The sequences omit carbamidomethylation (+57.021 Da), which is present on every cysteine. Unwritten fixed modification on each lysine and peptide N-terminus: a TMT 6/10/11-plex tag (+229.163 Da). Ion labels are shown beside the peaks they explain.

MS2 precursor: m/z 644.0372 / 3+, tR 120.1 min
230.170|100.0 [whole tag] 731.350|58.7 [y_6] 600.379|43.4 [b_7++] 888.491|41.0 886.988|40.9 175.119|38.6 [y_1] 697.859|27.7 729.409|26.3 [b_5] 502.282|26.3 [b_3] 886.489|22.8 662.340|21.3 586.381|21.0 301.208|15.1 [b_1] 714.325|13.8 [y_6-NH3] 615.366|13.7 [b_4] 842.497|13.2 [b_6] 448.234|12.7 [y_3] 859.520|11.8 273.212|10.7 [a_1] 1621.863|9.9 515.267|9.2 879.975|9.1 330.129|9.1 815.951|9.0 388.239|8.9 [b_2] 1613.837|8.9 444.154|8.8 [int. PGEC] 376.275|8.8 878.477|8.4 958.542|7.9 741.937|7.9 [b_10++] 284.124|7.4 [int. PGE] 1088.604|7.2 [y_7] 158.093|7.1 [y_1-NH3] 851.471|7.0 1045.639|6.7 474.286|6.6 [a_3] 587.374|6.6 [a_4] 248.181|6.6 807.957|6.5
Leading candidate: ASNLNLKPGECLR 99%
PTMs: only the fixed ones; Molecular formula: C77[13C]8H146N22[15N]2O24S; Explained intensity: 60%; Cleavages seen: 9 of 12; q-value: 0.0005; Source protein: Galectin-1 (LGALS1, P09382); Protein's organism: Homo sapiens; Termini: one end was not made by the enzyme; Order not fixed by the main ion series: P8-E10, C11-L12

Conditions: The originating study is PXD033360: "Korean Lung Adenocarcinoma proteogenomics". Species sampled: Homo sapiens. Recorded for this sample: material: lung tissue; clinical group: never-smoker lung adenocarcinoma without EGFR or ALK alteration; extract: tryptic peptides, high-pH reversed-phase fraction, global proteome; fraction: 12. Digestion protease: trypsin. Instrument and fragmentation method: Q Exactive, HCD.